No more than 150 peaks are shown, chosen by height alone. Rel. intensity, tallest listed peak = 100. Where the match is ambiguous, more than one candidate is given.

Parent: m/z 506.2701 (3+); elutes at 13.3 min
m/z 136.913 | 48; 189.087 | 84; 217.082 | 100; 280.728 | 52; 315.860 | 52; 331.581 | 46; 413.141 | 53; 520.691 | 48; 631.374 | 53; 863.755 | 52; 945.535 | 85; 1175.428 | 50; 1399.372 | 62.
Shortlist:
1. SENQLSAGVLEKNK (prob. 60%)
2. anything else (prob. 40%)
Observed mass: 1515.788 Da
Fragment ions:
* 189.087 = a2
* 217.082 = b2
* 631.374 = y5
* 945.535 = y9

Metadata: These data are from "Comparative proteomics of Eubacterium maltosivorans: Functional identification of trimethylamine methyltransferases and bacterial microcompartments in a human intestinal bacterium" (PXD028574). The sample is from Eubacterium maltosivorans. The sample: material: cells; medium: basal medium with 2.5 g/L peptone and 2.5 g/L yeast extract; treatment: carnitine; dose: 20 mM; time: late exponential phase. Protease: trypsin. How were the spectra acquired? On Orbitrap Exploris 480, using HCD.